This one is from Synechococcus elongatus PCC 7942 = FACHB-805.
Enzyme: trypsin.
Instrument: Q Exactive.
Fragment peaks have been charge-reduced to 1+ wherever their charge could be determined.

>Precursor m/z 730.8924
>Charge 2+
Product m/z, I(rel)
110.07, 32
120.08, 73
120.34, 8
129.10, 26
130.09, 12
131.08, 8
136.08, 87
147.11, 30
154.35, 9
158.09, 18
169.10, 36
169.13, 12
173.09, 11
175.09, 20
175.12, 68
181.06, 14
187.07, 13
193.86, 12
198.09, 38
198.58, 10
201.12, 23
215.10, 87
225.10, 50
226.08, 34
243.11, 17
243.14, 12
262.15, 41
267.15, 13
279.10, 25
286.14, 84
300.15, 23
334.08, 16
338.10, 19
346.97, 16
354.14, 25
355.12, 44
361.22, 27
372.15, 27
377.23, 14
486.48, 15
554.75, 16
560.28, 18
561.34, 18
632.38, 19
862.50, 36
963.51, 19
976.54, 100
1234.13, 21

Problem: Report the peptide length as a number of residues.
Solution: Residues: 13.

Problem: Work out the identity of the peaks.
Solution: 158.09 y1-NH3; 175.12 y1; 225.10 b2-H2O; 226.08 b2-NH3; 243.11 b2; 262.15 y2; 354.14 b3-H2O; 355.12 b3-NH3; 361.22 y3; 372.15 b3; 561.34 y5; 862.50 y8; 976.54 y9

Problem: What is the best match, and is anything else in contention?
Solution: QNELNTSLSLVSR
Probability: 99%
Other possibilities: nothing close

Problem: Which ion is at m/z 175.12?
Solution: m/z 175.12 is assigned as y1, that is, the last residue (R), charge 1+.